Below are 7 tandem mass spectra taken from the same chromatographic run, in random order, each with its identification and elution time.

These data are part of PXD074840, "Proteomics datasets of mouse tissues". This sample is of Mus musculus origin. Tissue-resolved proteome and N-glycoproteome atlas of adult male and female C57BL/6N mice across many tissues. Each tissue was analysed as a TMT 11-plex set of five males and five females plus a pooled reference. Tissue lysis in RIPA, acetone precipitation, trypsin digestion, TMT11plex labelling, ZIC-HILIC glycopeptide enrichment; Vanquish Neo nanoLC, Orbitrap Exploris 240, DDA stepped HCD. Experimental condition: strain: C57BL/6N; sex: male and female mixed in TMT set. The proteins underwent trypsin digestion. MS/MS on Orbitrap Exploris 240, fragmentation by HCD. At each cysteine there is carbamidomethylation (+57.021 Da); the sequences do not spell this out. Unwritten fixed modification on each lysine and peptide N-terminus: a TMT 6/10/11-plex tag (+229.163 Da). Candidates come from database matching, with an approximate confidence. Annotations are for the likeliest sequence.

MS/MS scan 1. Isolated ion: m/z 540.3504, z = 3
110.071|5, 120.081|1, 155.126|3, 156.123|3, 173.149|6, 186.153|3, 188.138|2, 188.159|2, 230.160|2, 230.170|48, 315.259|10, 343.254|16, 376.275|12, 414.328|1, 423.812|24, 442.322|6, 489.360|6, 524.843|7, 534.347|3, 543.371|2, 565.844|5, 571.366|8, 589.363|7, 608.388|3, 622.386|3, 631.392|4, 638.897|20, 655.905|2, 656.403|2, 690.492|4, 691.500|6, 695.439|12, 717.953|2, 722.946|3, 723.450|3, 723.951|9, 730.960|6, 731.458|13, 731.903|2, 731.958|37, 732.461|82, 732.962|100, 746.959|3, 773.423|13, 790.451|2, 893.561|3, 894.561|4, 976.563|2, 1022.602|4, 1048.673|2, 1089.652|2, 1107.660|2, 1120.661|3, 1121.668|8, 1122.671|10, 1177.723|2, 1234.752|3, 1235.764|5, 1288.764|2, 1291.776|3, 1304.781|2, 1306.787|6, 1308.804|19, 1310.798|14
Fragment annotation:
- 230.170: intact tag
- 315.259: a1
- 343.254: b1
- 376.275: y1
- 414.328: a2
- 423.812: y3^2
- 442.322: b2
- 489.360: y2
- 524.843: y5^2
- 534.347: precursor-18^3
- 543.371: a3
- 565.844: b6^2
- 571.366: b3
- 589.363: y6^2
- 622.386: b7^2
- 638.897: y7^2
- 773.423: b5
- 1048.673: y5
- 1177.723: y6
Ranked matches: {"IVESDKLK": "high"}
Eluted at 40.1 min

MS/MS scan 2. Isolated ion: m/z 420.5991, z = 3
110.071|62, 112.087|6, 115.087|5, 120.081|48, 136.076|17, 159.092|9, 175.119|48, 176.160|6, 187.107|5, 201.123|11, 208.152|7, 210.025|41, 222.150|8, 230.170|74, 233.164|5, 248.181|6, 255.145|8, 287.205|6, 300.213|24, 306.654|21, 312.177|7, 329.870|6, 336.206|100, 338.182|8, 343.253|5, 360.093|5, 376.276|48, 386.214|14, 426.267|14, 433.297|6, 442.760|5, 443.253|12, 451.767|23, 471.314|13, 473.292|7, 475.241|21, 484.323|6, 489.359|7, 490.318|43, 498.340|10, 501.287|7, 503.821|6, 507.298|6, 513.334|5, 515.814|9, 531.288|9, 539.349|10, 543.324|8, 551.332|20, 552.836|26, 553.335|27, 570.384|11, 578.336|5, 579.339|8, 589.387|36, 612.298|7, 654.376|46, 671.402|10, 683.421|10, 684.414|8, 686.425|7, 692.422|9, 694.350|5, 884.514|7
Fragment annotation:
- 112.087: immonium R-17
- 222.150: b2^2
- 230.170: intact tag
- 336.206: b4^2
- 376.276: y1
- 426.267: b2-17
- 442.760: b6^2
- 473.292: y2-17
- 490.318: y2
- 539.349: b3-17
- 589.387: y3
- 654.376: b4-17
- 671.402: b4
- 884.514: b6
Ranked matches: {"RGLDVNK": "fairly high"}
Eluted at 27.9 min

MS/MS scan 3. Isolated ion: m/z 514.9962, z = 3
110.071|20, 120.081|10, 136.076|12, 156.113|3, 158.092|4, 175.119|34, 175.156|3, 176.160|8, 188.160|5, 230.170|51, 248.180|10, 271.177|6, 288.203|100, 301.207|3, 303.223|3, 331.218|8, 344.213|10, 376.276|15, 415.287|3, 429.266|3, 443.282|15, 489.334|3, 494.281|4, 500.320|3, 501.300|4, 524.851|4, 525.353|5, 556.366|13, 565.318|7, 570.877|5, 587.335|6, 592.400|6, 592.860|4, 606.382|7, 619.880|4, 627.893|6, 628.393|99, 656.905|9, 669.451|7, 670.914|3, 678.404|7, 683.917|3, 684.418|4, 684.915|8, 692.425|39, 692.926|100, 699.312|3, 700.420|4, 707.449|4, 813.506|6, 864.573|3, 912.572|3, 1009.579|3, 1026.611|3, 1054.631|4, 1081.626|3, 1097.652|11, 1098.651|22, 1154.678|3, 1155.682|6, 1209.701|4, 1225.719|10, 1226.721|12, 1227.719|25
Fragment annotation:
- 158.092: y1-17
- 175.119: y1
- 230.170: intact tag
- 271.177: y2-17
- 288.203: y2
- 344.213: b1
- 415.287: a2
- 443.282: b2
- 556.366: b3
- 570.877: b6^2
- 587.335: int NKD
- 619.880: b7-17^2
- 628.393: b7^2
- 669.451: b4
- 700.420: int INKD
Ranked matches: {"NVLINKDIR": "high"}
Eluted at 41.0 min

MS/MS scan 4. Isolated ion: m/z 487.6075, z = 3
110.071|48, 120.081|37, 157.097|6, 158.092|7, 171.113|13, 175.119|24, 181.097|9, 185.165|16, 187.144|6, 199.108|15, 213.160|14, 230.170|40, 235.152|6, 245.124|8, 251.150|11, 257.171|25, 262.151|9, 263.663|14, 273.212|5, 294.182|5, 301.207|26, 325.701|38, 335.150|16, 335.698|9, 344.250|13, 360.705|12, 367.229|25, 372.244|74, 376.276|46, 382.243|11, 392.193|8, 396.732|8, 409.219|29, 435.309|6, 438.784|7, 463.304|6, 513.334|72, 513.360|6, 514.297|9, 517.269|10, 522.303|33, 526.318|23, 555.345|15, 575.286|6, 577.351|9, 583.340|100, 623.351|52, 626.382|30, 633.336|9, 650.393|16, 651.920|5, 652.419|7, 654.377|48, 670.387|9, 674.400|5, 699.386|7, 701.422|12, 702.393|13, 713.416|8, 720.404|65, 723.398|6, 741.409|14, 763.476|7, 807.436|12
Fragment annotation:
- 120.081: immonium F
- 158.092: y1-17
- 171.113: int PT-28
- 175.119: y1
- 181.097: int PT-18
- 199.108: int PT
- 230.170: intact tag
- 245.124: y2-17
- 262.151: y2
- 273.212: a1
- 301.207: b1
- 344.250: a2
- 360.705: y6^2
- 372.244: b2
- 392.193: y3-17
- 409.219: y3
- 522.303: y4
- 526.318: b4
- 555.345: a5
- 583.340: b5
- 623.351: y5
- 626.382: a6
- 654.377: b6
- 702.393: y6-18
- 713.416: a7
- 720.404: y6
- 723.398: b7-18
- 741.409: b7
- 807.436: y7
Ranked matches: {"AAPGGASPTIFSR": "high"}
Eluted at 40.7 min

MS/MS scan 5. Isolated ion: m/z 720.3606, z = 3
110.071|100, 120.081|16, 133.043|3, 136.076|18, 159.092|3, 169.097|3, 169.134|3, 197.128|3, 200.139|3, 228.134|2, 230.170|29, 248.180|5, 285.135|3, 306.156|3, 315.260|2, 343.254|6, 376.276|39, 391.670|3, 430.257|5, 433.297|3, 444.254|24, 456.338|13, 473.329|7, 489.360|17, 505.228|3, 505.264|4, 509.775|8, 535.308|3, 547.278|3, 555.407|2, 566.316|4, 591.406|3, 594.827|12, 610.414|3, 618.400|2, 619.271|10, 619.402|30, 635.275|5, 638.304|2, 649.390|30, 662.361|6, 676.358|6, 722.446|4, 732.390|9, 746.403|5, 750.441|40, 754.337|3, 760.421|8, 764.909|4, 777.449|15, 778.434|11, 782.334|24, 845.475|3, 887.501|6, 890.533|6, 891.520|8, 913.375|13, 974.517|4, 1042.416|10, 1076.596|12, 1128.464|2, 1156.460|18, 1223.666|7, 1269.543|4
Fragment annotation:
- 133.043: immonium C(cam)
- 136.076: immonium Y
- 230.170: intact tag
- 376.276: y1
- 489.360: y2
- 505.228: b2
- 619.271: b3
- 649.390: y3
- 754.337: a4
- 760.421: y4-17
- 777.449: y4
- 782.334: b4
- 890.533: y5
- 913.375: b5
- 1042.416: b6
- 1128.464: a7
- 1156.460: b7
- 1269.543: b8
Ranked matches: {"CDNYMENLLQCIK": "high"}
Probable second peptide in the scan: LLYMHMLGYPAHFGQLECLK (4+), giving b2 456.338, b3 619.402, b4 750.441, y4 778.434, b5 887.501, y5 891.520, y7 1076.596, y8 1223.666
Eluted at 69.9 min

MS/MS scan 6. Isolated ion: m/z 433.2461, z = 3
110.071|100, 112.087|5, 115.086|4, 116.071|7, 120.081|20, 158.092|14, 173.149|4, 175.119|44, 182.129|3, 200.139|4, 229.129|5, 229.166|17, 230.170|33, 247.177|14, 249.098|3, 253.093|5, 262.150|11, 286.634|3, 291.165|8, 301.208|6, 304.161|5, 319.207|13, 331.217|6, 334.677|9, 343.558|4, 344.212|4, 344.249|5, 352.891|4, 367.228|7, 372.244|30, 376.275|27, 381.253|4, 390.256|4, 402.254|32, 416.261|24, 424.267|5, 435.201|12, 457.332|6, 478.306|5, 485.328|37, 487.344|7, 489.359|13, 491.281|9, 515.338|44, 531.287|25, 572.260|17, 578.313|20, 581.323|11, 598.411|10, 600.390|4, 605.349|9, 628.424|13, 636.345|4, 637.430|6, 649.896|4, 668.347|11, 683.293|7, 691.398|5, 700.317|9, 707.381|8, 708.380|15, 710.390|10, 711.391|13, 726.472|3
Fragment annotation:
- 110.071: immonium H
- 112.087: immonium R-17
- 158.092: y1-17
- 175.119: y1
- 230.170: intact tag
- 286.634: y4^2
- 301.208: b1
- 304.161: y2
- 344.249: a2
- 372.244: b2
- 435.201: y3
- 457.332: a3
- 485.328: b3
- 572.260: y4
- 598.411: b4
- 683.293: y5-17
- 700.317: y5
- 726.472: b5
Ranked matches: {"AALIQHMER": "high"}
Probable second peptide in the scan: TALIHDGLAR (3+), giving b2 402.254, y4 416.261, b3 515.338, y5 531.287, b4 628.424, y6 668.347
Eluted at 35.5 min

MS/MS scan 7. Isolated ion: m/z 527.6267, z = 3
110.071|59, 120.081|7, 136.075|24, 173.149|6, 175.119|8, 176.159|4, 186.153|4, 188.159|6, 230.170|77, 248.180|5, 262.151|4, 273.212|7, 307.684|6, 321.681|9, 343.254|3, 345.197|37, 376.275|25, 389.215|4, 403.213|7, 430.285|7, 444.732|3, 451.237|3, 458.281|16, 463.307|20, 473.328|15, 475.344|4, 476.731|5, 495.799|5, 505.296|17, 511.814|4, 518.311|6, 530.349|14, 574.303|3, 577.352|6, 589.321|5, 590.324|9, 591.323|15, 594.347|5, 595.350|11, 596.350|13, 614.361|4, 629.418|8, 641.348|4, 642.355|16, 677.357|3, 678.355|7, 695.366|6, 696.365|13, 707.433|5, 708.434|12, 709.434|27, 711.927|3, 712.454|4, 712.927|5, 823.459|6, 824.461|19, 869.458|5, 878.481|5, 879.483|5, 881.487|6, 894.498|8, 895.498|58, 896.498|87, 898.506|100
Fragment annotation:
- 110.071: immonium H
- 120.081: immonium F
- 136.075: immonium Y
- 230.170: intact tag
- 321.681: b3^2
- 376.275: y1
- 403.213: b4^2
- 473.328: y2
- 476.731: b5^2
- 505.296: b2
- 530.349: y3
- 614.361: a3
- 629.418: y4
- 642.355: b3
- 712.454: y5-64
Ranked matches: {"FQHYM[+15.9949]VGPK": "high"}
Eluted at 36.4 min